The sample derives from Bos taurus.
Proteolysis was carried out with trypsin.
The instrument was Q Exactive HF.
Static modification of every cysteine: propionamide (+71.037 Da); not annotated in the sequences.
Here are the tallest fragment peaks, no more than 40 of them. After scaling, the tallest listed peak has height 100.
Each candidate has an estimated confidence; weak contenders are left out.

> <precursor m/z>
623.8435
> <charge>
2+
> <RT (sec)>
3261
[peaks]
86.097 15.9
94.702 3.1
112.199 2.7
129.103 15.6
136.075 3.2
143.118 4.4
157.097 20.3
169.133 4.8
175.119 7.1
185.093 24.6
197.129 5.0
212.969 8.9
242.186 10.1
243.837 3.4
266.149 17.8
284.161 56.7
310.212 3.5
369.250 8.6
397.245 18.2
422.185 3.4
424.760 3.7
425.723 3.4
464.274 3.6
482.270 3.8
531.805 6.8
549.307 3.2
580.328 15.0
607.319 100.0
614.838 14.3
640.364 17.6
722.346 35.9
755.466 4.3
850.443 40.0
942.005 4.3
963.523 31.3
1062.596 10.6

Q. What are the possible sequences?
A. SPVLKDPTSFR
Certainty: 99%
Not ruled out: -

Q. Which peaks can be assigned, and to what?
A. [(175.119, "y1+"), (607.319, "y5+"), (722.346, "y6+"), (850.443, "y7+"), (425.723, "y7++"), (963.523, "y8+"), (482.270, "y8++"), (1062.596, "y9+"), (531.805, "y9++"), (580.328, "y10++"), (185.093, "b2+"), (284.161, "b3+"), (397.245, "b4+"), (640.364, "b6+"), (266.149, "b3-H2O+"), (157.097, "a2+"), (369.250, "a4+"), (614.838, "precursor-H2O++"), (169.133, "internal PV-CO"), (197.129, "internal PV"), (242.186, "internal LK"), (310.212, "internal PVL"), (86.097, "imm. L/I")]